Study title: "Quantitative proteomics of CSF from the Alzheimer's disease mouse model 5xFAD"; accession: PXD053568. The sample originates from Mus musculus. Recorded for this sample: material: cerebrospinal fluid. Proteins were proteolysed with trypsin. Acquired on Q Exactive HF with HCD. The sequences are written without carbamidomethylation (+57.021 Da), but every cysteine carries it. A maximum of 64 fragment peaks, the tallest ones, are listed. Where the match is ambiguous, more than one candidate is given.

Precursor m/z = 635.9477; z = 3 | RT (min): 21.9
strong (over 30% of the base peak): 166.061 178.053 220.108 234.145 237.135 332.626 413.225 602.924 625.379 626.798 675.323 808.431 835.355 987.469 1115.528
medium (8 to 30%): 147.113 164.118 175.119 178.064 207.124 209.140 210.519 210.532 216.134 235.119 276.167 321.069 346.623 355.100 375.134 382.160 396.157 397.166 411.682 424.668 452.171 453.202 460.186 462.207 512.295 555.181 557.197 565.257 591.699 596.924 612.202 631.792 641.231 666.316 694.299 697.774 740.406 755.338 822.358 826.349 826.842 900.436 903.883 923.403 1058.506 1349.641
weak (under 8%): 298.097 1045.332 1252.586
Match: VHCCPHGASCDLVHTR, 99%
Chemical formula: C76H120N28O24S3
Calculated monoisotopic mass: 1904.8192 Da
Precursor error: +1.1 ppm
Precursor neutral mass: 1904.821 Da
Order not shown by the fragments: none
Ion assignments: [(175.119, "y1"), (207.124, "internal PH-CO"), (209.140, "a2"), (235.119, "internal PH"), (237.135, "b2"), (276.167, "y2"), (298.097, "internal HC"), (321.069, "internal CC"), (396.157, "b6^2+"), (397.166, "b3"), (413.225, "y3"), (424.668, "b7^2+"), (452.171, "internal CPHG"), (460.186, "b8^2+"), (512.295, "y4"), (555.181, "internal HCCP"), (557.197, "b4"), (602.924, "y15^3+"), (625.379, "y5"), (626.798, "y11^2+"), (641.231, "b11^2+"), (666.316, "y12-H2O^2+"), (675.323, "y12^2+"), (697.774, "b12^2+"), (740.406, "y6"), (755.338, "y13^2+"), (826.349, "y14-H2O^2+"), (826.842, "y14-NH3^2+"), (835.355, "y14^2+"), (900.436, "y7"), (903.883, "y15^2+"), (987.469, "y8"), (1058.506, "y9"), (1115.528, "y10"), (1252.586, "y11"), (1349.641, "y12")]